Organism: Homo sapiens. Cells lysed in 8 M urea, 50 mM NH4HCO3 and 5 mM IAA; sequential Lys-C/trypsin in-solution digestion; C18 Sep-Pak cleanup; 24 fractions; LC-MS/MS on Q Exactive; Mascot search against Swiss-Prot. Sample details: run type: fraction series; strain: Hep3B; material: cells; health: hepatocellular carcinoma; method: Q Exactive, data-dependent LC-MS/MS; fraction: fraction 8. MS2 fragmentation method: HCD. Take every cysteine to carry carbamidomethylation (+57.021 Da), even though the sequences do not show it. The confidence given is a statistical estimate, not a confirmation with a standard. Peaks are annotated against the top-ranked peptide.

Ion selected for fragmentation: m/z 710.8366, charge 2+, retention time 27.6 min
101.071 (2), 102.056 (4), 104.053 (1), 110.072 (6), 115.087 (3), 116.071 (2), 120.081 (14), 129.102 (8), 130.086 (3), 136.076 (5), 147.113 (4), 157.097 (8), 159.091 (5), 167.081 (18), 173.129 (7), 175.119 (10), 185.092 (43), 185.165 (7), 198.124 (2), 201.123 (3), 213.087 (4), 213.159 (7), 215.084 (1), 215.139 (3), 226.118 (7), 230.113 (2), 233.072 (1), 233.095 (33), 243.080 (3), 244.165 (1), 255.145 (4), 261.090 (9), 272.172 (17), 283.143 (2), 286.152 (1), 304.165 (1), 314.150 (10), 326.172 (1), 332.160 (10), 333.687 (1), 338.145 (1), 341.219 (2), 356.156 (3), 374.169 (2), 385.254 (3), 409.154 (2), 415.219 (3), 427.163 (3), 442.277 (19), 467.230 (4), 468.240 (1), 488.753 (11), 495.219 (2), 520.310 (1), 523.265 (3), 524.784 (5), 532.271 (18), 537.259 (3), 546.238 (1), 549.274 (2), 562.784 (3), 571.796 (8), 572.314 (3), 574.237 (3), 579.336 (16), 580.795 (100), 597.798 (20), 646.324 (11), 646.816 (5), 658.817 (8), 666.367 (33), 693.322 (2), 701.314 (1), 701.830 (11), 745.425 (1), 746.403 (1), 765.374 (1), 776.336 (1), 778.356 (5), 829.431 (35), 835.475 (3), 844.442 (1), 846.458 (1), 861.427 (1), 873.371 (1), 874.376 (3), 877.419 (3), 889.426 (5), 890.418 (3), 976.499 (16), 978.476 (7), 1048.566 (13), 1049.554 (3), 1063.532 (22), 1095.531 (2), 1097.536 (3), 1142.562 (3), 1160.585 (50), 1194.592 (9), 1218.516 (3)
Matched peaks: 102.056 [a1], 104.053 [imm M], 110.072 [imm H], 120.081 [imm F], 136.076 [imm Y], 157.097 [internal PS-CO], 167.081 [internal PS-H2O], 175.119 [y1], 185.092 [internal PS], 233.095 [a2], 243.080 [b2-H2O], 255.145 [y2-NH3], 261.090 [b2], 272.172 [y2], 314.150 [internal PSF-H2O], 332.160 [internal PSF], 333.687 [y6++], 385.254 [y3], 415.219 [y7++], 427.163 [b4-H2O], 442.277 [y4], 488.753 [y8++], 495.219 [internal PSFY], 523.265 [y9-H2O++], 532.271 [y9++], 571.796 [y10-H2O++], 574.237 [b5-H2O], 579.336 [y5], 580.795 [y10++], 666.367 [y6], 701.830 [precursor-H2O++], 829.431 [y7], 976.499 [y8], 1063.532 [y9], 1160.585 [y10]
Ranked matches:
- EMPSFYSHGLPR, 99%
Calculated monoisotopic mass: 1419.6605 Da | Backbone bonds with an ion: 10 of 11 | Source protein: Double-stranded RNA-specific adenosine deaminase (ADAR, P55265) | Position in protein: 478-489 | Protein's organism: Homo sapiens | Residues whose order the peaks leave open: E1-M2